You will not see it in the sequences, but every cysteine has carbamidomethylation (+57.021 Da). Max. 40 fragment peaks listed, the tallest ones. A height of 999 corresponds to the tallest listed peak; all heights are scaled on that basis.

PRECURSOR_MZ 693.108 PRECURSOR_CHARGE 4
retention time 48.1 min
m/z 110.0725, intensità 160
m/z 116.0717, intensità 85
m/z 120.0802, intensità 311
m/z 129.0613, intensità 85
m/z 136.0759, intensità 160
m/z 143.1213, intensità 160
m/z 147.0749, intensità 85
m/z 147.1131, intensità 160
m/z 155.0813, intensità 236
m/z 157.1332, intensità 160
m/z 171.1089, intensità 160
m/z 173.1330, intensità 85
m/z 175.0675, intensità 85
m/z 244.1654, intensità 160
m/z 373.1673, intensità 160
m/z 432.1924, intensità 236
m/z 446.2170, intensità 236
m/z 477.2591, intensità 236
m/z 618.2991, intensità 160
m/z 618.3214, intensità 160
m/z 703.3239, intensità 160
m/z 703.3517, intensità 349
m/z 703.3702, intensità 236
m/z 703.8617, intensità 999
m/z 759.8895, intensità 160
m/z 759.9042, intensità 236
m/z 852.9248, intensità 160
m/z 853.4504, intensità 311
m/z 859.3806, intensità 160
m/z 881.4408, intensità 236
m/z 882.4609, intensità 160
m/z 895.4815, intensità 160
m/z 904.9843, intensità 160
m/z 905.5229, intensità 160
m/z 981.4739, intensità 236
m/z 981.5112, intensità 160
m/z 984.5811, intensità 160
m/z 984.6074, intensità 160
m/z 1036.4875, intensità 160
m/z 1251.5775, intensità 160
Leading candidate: SSTGLNTFSLGDALGIAQHHDAVTGTAK (0.90)
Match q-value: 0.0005
Neutral mass: 2768.403 Da
Identified fragments: {"110.0725": "imm. H", "120.0802": "imm. F", "147.0749": "a2", "147.1131": "y1", "175.0675": "b2", "373.1673": "internal SLGD", "446.2170": "b5", "477.2591": "y5", "618.2991": "y12^2", "703.3702": "y14^2", "759.9042": "y15^2", "852.9248": "y17^2", "881.4408": "y18^2", "882.4609": "y9-NH3", "981.5112": "y20^2", "1036.4875": "y10", "1251.5775": "b13"}

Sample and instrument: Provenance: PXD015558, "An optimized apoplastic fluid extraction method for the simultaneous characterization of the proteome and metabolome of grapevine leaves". Taxon: Vitis vinifera. The sample: material: leaf apoplastic fluid; extract: apoplastic proteins, methanol/ammonium acetate precipitated, in-gel trypsin digest. Proteins were digested with trypsin. These spectra were measured on TripleTOF 6600.